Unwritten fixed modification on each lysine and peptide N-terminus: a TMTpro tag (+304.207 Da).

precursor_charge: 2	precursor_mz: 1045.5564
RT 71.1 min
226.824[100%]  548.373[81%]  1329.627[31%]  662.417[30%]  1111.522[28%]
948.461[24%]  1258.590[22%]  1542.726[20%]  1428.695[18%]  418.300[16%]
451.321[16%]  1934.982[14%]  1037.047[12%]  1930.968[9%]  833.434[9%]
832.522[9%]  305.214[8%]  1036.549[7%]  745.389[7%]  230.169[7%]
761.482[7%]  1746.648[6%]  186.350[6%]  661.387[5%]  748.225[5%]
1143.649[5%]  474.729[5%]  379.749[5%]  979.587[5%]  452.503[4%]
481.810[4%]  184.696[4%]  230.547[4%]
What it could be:
1) LENGDDYFAVNPK 0.99
Elemental formula: C82[13C]14H146N18[15N]4O29; Calculated mass: 2089.0977 Da; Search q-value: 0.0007
Fragment matches: y1 +K (451.32) | y2 +P (548.37) | y3 +N (662.42) | y4 +V (761.48) | y5 +A (832.52) | y6 +F (979.59) | b1 +L (418.30) | b3 +EN (661.39) | b5 +GD (833.43) | b6 +D (948.46) | b7 +Y (1111.52) | b8 +F (1258.59) | b9 +A (1329.63) | b10 +V (1428.70) | b11 +N (1542.73) | precursor-H2O++ (1036.55) | precursor-NH3++ (1037.05) | tag ion (305.21)

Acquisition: Cleavage enzyme: trypsin. Tandem mass spectra were obtained on Orbitrap Fusion Lumos.